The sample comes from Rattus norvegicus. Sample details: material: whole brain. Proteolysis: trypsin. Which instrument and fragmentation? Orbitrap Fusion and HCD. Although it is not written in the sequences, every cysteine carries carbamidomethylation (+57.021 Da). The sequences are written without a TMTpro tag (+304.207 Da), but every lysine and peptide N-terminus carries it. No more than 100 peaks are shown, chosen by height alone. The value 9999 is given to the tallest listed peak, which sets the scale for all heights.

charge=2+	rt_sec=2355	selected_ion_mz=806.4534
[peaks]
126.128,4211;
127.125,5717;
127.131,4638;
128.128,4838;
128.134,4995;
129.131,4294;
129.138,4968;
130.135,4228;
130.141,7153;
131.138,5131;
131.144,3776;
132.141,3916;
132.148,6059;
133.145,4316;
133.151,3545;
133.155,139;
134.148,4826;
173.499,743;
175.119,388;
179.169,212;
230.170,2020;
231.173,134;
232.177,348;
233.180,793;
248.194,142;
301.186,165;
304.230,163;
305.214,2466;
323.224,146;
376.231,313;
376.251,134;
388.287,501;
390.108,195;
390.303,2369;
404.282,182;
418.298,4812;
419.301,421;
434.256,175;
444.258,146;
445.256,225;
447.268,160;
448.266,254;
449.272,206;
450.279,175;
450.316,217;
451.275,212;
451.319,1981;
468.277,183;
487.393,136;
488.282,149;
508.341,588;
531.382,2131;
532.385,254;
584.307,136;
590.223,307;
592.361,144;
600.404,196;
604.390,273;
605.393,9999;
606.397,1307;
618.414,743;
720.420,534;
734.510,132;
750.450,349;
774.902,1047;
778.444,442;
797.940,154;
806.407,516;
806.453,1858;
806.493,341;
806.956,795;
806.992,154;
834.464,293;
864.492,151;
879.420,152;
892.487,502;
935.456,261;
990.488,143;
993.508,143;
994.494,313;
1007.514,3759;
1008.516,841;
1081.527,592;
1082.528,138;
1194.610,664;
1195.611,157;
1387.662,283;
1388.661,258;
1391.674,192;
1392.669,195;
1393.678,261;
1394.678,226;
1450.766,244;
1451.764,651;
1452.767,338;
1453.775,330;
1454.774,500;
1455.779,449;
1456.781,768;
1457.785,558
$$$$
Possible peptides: {"ILSCNDPGK": "99%"}
Theoretical neutral mass: 1610.8947 Da
Mass error: -1.5 ppm
Share of listed intensity explained: 87%
Bonds covered: 8 of 8
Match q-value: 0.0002
Protein: TBC1 domain family member 24 (Tbc1d24, A0A0G2K5B0)
Order taken from the database: none
Peak annotations: [(605.393, "y3"), (130.141, "reporter ion"), (132.148, "reporter ion"), (127.125, "reporter ion"), (131.138, "reporter ion"), (128.134, "reporter ion"), (129.138, "reporter ion"), (128.128, "reporter ion"), (134.148, "reporter ion"), (418.298, "b1"), (127.131, "reporter ion"), (133.145, "reporter ion"), (129.131, "reporter ion"), (130.135, "reporter ion"), (126.128, "reporter ion"), (132.141, "reporter ion"), (131.144, "reporter ion"), (1007.514, "b6"), (133.151, "reporter ion"), (305.214, "tag ion"), (390.303, "a1"), (531.382, "b2"), (451.319, "y1"), (806.453, "parent++"), (606.397, "y3 iso1"), (1008.516, "b6 iso1"), (806.956, "parent++ iso1"), (618.414, "b3"), (1194.610, "y8"), (1081.527, "y7"), (508.341, "y2"), (720.420, "y4"), (892.487, "b5"), (778.444, "b4"), (419.301, "b1 iso1"), (750.450, "a4"), (994.494, "y6"), (834.464, "y5"), (532.385, "b2 iso1"), (600.404, "b3-H2O"), (390.108, "int(CND)"), (1195.611, "y8 iso1"), (797.940, "parent-NH3++"), (864.492, "a5"), (990.488, "b6-NH3"), (133.155, "reporter ion"), (1082.528, "y7 iso1")]